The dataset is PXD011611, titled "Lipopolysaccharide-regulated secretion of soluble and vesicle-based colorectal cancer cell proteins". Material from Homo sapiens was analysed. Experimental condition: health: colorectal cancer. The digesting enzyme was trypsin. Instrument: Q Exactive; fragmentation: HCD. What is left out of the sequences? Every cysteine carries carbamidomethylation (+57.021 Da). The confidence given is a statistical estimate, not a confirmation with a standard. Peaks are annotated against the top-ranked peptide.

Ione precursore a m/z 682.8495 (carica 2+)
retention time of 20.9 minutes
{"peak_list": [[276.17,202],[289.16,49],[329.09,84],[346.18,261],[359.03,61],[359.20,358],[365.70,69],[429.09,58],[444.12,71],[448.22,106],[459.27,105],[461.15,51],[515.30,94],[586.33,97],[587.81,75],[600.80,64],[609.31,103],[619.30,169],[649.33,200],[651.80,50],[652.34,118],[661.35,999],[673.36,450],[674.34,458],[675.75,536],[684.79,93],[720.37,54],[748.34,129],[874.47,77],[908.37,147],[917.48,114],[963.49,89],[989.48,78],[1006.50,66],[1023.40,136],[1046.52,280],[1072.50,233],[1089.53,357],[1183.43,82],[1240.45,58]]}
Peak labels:
359.20: y3
515.30: y5
586.33: y6
673.36: y7
917.48: y9
1089.53: y11
609.31: y12 2+
276.17: b2
448.22: b4
1006.50: b10
1072.50: y11-NH3
600.80: y12-NH3 2+
674.34: precursor-NH3 2+
Sequence: FKGDSR[+0.9840]SAGVPSR (high)
Modifications: citrullination on R6 | Precursor error: +0.0 ppm | Matched intensity: 39% | Bond coverage: 7 of 12 | Protein: Polypyrimidine tract-binding protein 1 (PTBP1, P26599) | Position in protein: 47-59 | Protein's organism: Homo sapiens | Observed mass: 1363.684 Da